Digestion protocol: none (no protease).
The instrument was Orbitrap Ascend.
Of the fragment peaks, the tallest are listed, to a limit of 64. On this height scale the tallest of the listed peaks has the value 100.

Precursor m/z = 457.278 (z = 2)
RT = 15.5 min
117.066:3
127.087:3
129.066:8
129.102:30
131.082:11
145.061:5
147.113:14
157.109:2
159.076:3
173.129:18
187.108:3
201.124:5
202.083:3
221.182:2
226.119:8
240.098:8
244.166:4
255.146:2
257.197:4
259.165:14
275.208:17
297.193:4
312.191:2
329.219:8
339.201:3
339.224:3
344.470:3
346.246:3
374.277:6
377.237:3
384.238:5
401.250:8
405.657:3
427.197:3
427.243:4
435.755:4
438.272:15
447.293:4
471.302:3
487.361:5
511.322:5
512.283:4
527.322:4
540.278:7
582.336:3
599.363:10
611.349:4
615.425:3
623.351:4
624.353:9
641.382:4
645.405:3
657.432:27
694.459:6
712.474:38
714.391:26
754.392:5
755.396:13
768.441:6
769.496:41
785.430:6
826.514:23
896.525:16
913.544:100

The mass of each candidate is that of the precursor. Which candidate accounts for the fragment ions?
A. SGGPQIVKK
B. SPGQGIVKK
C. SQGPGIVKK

Selected: A, SGGPQIVKK. Matching b and y ions: 12 for A, 7 for B and 7 for C.

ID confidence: 0.99
Identified fragments: 913.544 prec; 769.496 y7; 712.474 y6; 129.102 y1-H2O; 826.514 y8; 275.208 y2; 438.272 internal PQIV; 147.113 y1; 540.278 b6; 374.277 y3; 145.061 b2; 487.361 y4; 512.283 a6; 257.197 y2-H2O; 615.425 y5; 117.066 a2; 427.197 b5; 202.083 b3; 339.201 internal PQI